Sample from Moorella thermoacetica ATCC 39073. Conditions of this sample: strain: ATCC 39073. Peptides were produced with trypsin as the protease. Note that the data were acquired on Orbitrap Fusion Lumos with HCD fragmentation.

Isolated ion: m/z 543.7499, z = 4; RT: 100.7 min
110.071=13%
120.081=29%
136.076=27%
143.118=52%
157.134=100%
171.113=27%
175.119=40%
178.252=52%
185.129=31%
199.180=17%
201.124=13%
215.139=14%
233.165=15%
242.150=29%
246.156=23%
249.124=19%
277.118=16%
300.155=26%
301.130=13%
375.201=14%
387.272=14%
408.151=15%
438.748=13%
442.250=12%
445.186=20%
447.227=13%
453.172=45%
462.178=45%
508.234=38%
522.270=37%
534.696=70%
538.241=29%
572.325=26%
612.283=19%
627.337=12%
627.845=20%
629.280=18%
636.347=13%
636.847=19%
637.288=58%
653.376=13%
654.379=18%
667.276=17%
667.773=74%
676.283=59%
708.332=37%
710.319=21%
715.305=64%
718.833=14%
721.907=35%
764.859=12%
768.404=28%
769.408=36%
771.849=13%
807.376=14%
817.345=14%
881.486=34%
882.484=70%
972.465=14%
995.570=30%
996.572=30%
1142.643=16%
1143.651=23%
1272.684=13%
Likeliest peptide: QAMVEAIGDVNANIADFEAR with a potassium ion in place of a proton (+37.956 Da) (unlocalised)
Conf.: 0.40
Precursor neutral mass: 2170.970 Da
Explained peaks: 175.119 y1; 246.156 y2; 375.201 y3; 522.270 y4; 637.288 y5; 708.332 y6; 715.305 y13 2+; 771.849 y14 2+; 807.376 y15 2+; 612.283 b6-H2O; 120.081 imm. F